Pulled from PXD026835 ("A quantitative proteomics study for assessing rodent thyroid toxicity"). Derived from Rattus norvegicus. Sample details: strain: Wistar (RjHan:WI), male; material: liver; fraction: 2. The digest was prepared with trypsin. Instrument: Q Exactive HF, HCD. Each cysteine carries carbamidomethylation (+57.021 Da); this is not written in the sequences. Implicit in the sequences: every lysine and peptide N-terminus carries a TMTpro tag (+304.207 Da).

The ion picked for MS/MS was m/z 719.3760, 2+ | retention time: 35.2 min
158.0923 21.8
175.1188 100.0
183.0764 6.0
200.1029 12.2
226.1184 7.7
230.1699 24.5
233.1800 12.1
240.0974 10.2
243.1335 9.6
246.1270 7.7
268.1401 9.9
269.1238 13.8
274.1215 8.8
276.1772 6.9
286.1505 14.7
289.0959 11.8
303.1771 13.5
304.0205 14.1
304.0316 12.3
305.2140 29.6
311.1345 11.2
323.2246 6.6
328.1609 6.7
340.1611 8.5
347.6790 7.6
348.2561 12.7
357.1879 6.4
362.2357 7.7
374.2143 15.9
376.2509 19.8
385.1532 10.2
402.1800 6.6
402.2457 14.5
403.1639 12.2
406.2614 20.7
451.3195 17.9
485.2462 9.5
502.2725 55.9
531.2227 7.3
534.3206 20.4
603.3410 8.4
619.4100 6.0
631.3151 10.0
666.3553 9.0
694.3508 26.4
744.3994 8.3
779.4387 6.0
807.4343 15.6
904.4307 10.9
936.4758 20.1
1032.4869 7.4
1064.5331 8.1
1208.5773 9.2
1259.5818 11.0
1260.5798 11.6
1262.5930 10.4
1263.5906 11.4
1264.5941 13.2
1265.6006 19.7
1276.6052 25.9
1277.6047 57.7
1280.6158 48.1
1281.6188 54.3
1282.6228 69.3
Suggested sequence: TQCLEQAQR (very strong, 99%)
Precursor mass error: +0.6 ppm
Explained intensity: 43%
Bonds covered: 8 of 8
Order not fixed by the main ion series: none
Explained peaks:
mz,ion
175.12,y1
502.27,y4
305.21,whole tag
694.35,b3
158.09,y1-NH3
406.26,b1
534.32,b2
936.48,b5
374.21,y3
807.43,b4
286.15,y2-NH3
303.18,y2
403.16,int(CLE)
904.43,y7
385.15,int(CLE-H2O)
631.32,y5
485.25,y4-NH3
666.36,a3
744.40,y6
1064.53,b6
1032.49,y8
531.22,int(QCLE)
328.16,int(QAQ)
402.18,int(QCL)
357.19,y3-NH3
779.44,a4